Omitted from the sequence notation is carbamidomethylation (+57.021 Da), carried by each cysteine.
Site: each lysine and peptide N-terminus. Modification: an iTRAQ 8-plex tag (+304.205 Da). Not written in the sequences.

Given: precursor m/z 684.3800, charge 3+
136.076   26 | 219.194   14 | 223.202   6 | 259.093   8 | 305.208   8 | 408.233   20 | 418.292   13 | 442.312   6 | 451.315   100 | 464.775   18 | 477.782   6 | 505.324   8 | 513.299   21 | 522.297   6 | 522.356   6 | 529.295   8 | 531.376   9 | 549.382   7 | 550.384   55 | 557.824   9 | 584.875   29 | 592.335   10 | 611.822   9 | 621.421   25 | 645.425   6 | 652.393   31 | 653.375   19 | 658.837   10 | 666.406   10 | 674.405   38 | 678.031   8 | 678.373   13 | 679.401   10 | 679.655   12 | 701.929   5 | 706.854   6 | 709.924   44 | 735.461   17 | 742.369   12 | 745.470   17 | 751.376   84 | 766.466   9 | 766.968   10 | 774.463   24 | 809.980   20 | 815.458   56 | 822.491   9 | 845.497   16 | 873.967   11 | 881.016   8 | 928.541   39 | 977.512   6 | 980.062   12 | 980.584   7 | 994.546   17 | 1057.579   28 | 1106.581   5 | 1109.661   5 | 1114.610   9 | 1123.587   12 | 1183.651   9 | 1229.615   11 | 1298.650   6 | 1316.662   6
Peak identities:
  136.08 imm(Y)
  451.32 y1
  505.32 b2
  550.38 y2
  621.42 y3
  652.39 b3
  678.37 precursor-H2O+++
  735.46 y4
  815.46 b4
  822.49 y5
  928.54 b5
  977.51 y7-NH3
  994.55 y7
  1057.58 b6
  1114.61 b7
  1123.59 y8
  1229.62 b8
  1298.65 b9-H2O
  1316.66 b9
Match: SLFYIEGDSNAVK
Est. probability: 98%
Also possible: none
Chemical formula: C79[13C]14H147N21[15N]2O28 | Calculated mass: 2050.1196 Da | Share of listed intensity explained: 43% | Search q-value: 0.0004 | From protein: Pirin (PTTT1_LOCUS55333, A0A8J9TG91) | Protein positions: 229-241 | Measured neutral mass: 2050.118 Da | Order not shown by the fragments: S1-L2

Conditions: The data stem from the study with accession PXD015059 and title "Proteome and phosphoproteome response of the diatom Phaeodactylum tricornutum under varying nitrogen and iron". Sample from Phaeodactylum tricornutum. Proteins were proteolysed with trypsin. The data come from LTQ Orbitrap Velos.